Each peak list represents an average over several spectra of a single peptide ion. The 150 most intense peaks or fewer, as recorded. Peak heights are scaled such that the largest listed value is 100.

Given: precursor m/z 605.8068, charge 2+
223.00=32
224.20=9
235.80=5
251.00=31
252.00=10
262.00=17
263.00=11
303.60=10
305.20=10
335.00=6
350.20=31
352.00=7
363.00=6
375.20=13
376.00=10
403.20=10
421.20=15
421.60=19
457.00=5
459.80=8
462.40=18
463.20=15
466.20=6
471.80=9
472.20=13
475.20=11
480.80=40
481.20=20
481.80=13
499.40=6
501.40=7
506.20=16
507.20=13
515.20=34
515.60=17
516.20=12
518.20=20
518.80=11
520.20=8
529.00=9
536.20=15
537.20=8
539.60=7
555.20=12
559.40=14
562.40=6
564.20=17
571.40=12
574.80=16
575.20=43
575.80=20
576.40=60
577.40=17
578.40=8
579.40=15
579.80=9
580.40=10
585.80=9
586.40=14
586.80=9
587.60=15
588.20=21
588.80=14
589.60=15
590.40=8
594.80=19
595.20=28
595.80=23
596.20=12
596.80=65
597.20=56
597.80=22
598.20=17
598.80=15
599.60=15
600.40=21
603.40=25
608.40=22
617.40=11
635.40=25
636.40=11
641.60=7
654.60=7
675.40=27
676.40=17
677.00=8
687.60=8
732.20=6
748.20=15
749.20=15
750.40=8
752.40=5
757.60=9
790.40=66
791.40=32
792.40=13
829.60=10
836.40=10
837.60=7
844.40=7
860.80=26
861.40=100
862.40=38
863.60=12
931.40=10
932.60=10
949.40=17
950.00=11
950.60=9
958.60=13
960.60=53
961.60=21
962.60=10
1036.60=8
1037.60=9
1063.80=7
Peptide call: SYVADVNSISR
Assignment confidence: 99%
Chemical formula: C51H83N15O19
Calculated monoisotopic mass: 1209.5990 Da
Order taken from the database: none
Marked peaks:
262.00 y_2
375.20 y_3
462.40 y_4
576.40 y_5
675.40 y_6
790.40 y_7
861.40 y_8
960.60 y_9
480.80 y_9²⁺
562.40 y_10²⁺
251.00 b_2
350.20 b_3
421.20 b_4
536.20 b_5
635.40 b_6
836.40 b_8
949.40 b_9
1036.60 b_10
844.40 y_8-NH3
403.20 b_4-H2O
518.20 b_5-H2O
617.40 b_6-H2O
732.20 b_7-NH3
931.40 b_9-H2O
223.00 a_2
596.80 precursor-H2O²⁺
577.40 y_5 iso1
636.40 b_6 iso1
791.40 y_7 iso1
837.60 b_8 iso1
862.40 y_8 iso1
961.60 y_9 iso1

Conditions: Sample from Danio rerio. Method used for fragmentation: CID. Fragment masses are of low resolution, good to about 0.5 m/z.